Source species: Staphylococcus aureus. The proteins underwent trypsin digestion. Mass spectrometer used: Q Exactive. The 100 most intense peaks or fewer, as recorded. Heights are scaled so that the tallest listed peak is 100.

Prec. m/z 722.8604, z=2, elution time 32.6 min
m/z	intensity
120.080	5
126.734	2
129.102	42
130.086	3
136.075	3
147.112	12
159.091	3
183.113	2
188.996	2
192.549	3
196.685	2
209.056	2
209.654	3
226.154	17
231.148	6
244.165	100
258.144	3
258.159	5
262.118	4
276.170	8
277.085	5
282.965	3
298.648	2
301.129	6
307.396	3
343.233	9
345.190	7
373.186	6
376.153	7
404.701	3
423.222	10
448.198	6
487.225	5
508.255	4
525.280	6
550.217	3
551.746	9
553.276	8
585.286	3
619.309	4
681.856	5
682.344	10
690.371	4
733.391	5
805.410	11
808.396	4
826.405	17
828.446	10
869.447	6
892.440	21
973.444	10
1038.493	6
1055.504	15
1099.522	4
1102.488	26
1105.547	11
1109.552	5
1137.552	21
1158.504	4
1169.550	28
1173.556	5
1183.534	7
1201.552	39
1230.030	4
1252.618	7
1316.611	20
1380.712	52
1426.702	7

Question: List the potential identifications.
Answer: KFNYSSVM(ox)EVPK [0.99]

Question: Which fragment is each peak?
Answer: 120.080 -> F immonium, 129.102 -> y1-H2O, 130.086 -> y1-NH3, 136.075 -> Y immonium, 147.112 -> y1, 226.154 -> y2-H2O, 244.165 -> y2, 258.159 -> b2-H2O, 262.118 -> FN internal, 276.170 -> b2, 277.085 -> M(ox)E internal, 343.233 -> y3, 373.186 -> b3-NH3, 376.153 -> VM(ox)E internal, 404.701 -> b7-H2O++, 487.225 -> b8++, 525.280 -> a4, 551.746 -> b9++, 553.276 -> b4, 619.309 -> y5, 805.410 -> y7, 808.396 -> b7-H2O, 826.405 -> b7, 828.446 -> y8-CH4SO, 892.440 -> y8, 973.444 -> b8, 1038.493 -> b9-CH4SO, 1055.504 -> y9, 1102.488 -> b9, 1105.547 -> y10-CH4SO, 1137.552 -> b10-CH4SO, 1169.550 -> y10, 1173.556 -> a10, 1183.534 -> b10-H2O, 1201.552 -> b10, 1252.618 -> y11-CH4SO, 1316.611 -> y11

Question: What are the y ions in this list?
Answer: y1, y2, y3, y5, y7, y8, y9, y10 and y11.

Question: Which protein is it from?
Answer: Large ribosomal subunit protein uL5 (rplE, Q99S33), residues 19 to 30.

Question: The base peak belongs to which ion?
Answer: The peak at m/z 244.165 is the ion y2, which here means the last 2 residues (PK), charge 1+.